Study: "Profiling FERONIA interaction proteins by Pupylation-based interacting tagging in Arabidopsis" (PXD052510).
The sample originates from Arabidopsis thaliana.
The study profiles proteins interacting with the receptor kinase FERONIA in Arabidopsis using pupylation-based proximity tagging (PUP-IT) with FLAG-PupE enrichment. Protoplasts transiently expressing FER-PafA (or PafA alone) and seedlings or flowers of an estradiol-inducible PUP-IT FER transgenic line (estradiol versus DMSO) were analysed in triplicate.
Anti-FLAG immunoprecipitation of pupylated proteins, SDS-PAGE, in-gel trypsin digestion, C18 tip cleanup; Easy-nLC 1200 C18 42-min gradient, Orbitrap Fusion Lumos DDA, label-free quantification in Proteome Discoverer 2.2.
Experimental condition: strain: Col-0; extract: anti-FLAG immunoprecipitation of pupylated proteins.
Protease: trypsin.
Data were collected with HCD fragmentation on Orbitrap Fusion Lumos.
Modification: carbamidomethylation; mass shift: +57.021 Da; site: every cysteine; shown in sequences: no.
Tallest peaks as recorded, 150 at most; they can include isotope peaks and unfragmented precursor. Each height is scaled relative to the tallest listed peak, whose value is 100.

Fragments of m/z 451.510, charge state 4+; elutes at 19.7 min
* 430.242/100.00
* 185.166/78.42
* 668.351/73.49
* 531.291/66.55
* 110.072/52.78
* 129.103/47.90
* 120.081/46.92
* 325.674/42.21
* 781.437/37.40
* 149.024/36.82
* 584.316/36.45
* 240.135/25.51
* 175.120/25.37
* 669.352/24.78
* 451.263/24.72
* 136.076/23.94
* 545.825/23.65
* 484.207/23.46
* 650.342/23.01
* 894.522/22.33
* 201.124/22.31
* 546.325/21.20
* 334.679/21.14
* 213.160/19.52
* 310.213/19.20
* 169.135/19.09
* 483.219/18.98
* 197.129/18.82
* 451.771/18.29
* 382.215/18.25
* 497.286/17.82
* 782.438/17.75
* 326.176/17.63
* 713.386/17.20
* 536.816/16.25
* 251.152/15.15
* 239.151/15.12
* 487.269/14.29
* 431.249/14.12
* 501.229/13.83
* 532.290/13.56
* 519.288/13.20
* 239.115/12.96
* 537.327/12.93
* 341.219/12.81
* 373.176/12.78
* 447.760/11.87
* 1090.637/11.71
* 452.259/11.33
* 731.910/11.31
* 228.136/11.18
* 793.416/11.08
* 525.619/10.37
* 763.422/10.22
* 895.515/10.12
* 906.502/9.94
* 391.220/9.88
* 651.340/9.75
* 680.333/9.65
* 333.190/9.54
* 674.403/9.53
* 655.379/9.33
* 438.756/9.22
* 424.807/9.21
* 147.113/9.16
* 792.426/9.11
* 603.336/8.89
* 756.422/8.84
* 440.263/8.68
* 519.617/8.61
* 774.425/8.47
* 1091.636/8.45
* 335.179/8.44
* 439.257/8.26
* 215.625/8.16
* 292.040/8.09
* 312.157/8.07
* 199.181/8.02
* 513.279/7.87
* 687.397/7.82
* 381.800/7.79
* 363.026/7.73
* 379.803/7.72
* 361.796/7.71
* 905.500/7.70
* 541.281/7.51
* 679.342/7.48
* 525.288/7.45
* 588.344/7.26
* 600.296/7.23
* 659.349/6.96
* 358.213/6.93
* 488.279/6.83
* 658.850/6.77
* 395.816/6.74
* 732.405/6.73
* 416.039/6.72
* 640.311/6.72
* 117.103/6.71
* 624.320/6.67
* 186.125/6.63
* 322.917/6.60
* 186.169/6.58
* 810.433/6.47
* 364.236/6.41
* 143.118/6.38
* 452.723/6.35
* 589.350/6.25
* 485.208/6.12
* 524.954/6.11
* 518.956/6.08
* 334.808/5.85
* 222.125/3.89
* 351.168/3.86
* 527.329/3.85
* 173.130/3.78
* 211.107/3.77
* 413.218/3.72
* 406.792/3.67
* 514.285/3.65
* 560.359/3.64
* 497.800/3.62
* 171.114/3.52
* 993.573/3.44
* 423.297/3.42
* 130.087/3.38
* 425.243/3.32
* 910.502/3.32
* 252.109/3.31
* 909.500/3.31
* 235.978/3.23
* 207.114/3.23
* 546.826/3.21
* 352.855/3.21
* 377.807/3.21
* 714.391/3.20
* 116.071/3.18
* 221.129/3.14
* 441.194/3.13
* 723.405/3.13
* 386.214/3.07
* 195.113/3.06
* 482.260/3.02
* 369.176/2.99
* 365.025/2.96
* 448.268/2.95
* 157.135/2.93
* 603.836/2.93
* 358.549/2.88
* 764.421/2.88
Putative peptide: LVQKEDPVILHTPTGR (confidence 99%)
Elemental formula: C80H135N23O24
Calculated monoisotopic mass: 1802.0050 Da
Bond coverage: 12 of 15
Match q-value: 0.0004
Order taken from the database: L1-V2, K4-E5, T14-G15
Explained peaks: 110.072 (imm H), 169.135 (int(PV-28)), 175.120 (y1), 185.166 (a2), 186.169 (a2 iso1), 197.129 (int(PV)), 207.114 (y4-17(2+)), 213.160 (b2), 215.625 (y4(2+)), 228.136 (int(VQ)), 239.115 (int(HT)), 251.152 (int(LH)), 310.213 (int(PVI)), 312.157 (int(DPV)), 325.674 (y6-18(2+)), 326.176 (y6-18(2+) iso1), 333.190 (y3), 334.679 (y6(2+)), 335.179 (y6(2+) iso1), 341.219 (b3), 364.236 (int(ILH)), 373.176 (int(KED)), 382.215 (y7-18(2+)), 391.220 (y7(2+)), 413.218 (y4-17), 423.297 (int(PVIL)), 425.243 (int(DPVI)), 430.242 (y4), 431.249 (y4 iso1), 438.756 (y8-18(2+)), 439.257 (y8-18(2+) iso1), 447.760 (y8(2+)), 488.279 (y13(3+)), 501.229 (int(QKED)), 513.279 (y5-18), 514.285 (y5-18 iso1), 531.291 (y5), 532.290 (y5 iso1), 536.816 (y10-18(2+)), 545.825 (y10(2+)), 546.325 (y10(2+) iso1), 546.826 (y10(2+) iso2), 560.359 (int(PVILH)), 603.336 (y11(2+)), 603.836 (y11(2+) iso1), 650.342 (y6-18), 651.340 (y6-18 iso1), 658.850 (y12-18(2+)), 659.349 (y12-17(2+)), 668.351 (y6), 669.352 (y6 iso1), 687.397 (b12(2+)), 713.386 (b6), 714.391 (b6 iso1), 731.910 (y13(2+)), 732.405 (y13(2+) iso1), 763.422 (y7-18), 764.421 (y7-18 iso1), 781.437 (y7), 782.438 (y7 iso1), 792.426 (b7-18), 793.416 (b7-17), 810.433 (b7), 894.522 (y8), 909.500 (b8), 910.502 (b8 iso1), 1090.637 (y10), 1091.636 (y10 iso1)